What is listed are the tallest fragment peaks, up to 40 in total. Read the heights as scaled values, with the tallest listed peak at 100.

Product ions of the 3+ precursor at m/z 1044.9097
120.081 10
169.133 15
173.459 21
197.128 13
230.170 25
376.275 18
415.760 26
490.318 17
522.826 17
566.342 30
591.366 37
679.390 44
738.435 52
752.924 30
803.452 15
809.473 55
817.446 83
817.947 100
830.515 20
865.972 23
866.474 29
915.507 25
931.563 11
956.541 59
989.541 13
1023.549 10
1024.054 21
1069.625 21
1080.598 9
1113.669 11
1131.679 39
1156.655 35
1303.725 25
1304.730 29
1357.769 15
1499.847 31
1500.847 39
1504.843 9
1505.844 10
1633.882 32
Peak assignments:
imm. F: 120.08
int. PV-CO: 169.13
int. PV: 197.13
cleaved tag: 230.17
y1: 376.28
b3++: 415.76
y2: 490.32
b5++: 522.83
b6++: 566.34
y3: 591.37
b8++: 679.39
y4: 738.44
b9++: 752.92
y5: 809.47
b10++: 817.45
b10++ isotope: 817.95
b3: 830.52
b11++: 865.97
b11++ isotope: 866.47
b12++: 915.51
b4: 931.56
y6: 956.54
b14-H2O++: 1023.55
b14-H2O++ isotope: 1024.05
y7: 1069.63
b6-H2O: 1113.67
b6: 1131.68
y8: 1156.66
y9: 1303.73
y9 isotope: 1304.73
b8: 1357.77
y11: 1499.85
y11 isotope: 1500.85
b9: 1504.84
b9 isotope: 1505.84
b10: 1633.88
Sequences that fit:
1. [TMT6plex]-K[TMT6plex]QDTISPEFEPVFSLFAFTNK[TMT6plex]: 99%
PTMs: a TMT 6/10/11-plex tag on the N-terminus, a TMT 6/10/11-plex tag on K1 and a TMT 6/10/11-plex tag on K21 | Formula: C139[13C]12H229N28[15N]3O40 | Error: -2.5 ppm | Matched intensity: 95% | Cleavages seen: 17 of 20 | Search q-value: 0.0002 | Measured neutral mass: 3131.707 Da | Residues the ladder does not order: K1-D3, P7-E8

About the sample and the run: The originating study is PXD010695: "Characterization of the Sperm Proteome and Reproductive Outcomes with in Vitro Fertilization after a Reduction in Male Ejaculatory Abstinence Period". Species of origin: Homo sapiens. Recorded for this sample: material: sperm from semen; clinical group: normal. For digestion, trypsin was used. Acquired on Orbitrap Fusion with HCD.